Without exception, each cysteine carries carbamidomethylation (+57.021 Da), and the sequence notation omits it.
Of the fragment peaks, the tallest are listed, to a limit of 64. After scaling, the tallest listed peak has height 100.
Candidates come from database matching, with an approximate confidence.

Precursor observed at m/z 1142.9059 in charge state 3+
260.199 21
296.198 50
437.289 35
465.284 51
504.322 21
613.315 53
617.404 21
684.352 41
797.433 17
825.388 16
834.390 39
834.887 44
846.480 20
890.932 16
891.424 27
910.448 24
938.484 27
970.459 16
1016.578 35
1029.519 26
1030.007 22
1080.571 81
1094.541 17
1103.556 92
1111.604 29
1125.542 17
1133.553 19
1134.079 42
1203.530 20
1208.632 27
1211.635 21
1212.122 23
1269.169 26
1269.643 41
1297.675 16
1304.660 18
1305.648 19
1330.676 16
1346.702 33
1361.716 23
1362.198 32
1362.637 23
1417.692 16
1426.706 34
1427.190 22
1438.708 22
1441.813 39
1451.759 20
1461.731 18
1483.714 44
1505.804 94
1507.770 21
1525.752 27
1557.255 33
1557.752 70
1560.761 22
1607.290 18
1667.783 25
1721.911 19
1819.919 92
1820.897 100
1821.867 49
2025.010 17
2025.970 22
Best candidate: ITVFDENADEASTAELSKPTVQPWIAPPM(ox)PR
ID confidence: 0.90
Modifications: oxidation on M29
Monoisotopic mass: 3425.6813 Da
Explained intensity: 30%
Bond coverage: 11 of 30
Protein match: Mitotic checkpoint serine/threonine-protein kinase BUB1 beta (BUB1B, O60566)
Position in protein: 272-302
Precursor neutral mass: 3425.696 Da
Ion assignments:
b3-H2O: 296.198
y5: 613.315
y6: 684.352
y7: 797.433
y9-CH4SO: 1016.578
y9: 1080.571
y20^2: 1111.604
y10: 1208.632
y22^2: 1211.635
y24^2: 1304.660
y26-NH3^2: 1417.692
y27^2: 1483.714
y13: 1505.804
y28^2: 1557.255
y28^2 isotope: 1557.752

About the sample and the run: Source organism: Homo sapiens. Anti-Flag immunoprecipitation of overexpressed Flag-RIPK1 from HEK293T cells, SDS-PAGE, gel band excision, reduction/alkylation, in-gel trypsin digestion; nanoLC (EASY-nLC 1000, C18, 60 min) on Orbitrap Fusion, data-dependent acquisition. Experimental condition: strain: HEK293T; material: cells; genotype: overexpression of Flag-tagged human RIPK1; treatment: anti-Flag pull-down of Flag-RIPK1; extract: anti-Flag immunoprecipitate, in-gel tryptic digest. Enzyme used for proteolysis: trypsin. Which instrument and fragmentation? Orbitrap Fusion and HCD.